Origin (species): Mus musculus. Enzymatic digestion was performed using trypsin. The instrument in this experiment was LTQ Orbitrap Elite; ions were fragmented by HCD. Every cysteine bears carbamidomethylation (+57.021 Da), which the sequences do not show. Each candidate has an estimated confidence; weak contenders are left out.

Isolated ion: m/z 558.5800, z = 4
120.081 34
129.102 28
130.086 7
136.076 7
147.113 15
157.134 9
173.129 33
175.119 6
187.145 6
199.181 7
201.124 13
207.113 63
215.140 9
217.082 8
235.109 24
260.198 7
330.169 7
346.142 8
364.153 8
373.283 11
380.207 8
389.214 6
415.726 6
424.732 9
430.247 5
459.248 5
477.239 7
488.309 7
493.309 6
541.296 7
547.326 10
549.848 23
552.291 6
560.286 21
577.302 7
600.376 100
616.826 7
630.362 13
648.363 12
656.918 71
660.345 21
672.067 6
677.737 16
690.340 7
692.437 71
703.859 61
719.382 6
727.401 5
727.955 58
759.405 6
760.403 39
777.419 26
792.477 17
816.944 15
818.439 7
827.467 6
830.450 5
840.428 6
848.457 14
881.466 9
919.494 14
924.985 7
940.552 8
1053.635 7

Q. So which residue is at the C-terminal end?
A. Lysine, i.e. K.

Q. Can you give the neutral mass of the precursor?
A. Take the m/z, subtract 1.00728, multiply what remains by 4, and you get 2230.291 Da.

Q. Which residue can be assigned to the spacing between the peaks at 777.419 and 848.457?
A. A residue mass of 71.037, that of alanine (A), matches the observed gap of 71.038.

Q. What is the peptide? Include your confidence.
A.
- SLKFATEAAITILRIDDLIK 99%

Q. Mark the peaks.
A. imm F 120.081 | y(1)-H2O 129.102 | y(1)-NH3 130.086 | y(1) 147.113 | a(2) 173.129 | y(3)++ 187.145 | b(2) 201.124 | int. IT 215.140 | y(2) 260.198 | y(3) 373.283 | b(7)-H2O++ 380.207 | b(7)++ 389.214 | b(8)-H2O++ 415.726 | b(8)++ 424.732 | y(4) 488.309 | y(8)++ 493.309 | b(5) 547.326 | y(9)++ 549.848 | y(10)++ 600.376 | b(6)-H2O 630.362 | y(11)++ 656.918 | y(18)+++ 677.737 | y(12)++ 692.437 | y(13)++ 727.955 | b(7)-H2O 759.405 | b(7) 777.419 | y(14)++ 792.477 | b(8)-H2O 830.450 | b(8) 848.457 | b(9) 919.494

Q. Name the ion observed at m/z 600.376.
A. The signal at m/z 600.376 corresponds to y(10)++, namely the last 10 residues (TILRIDDLIK), charge 2+.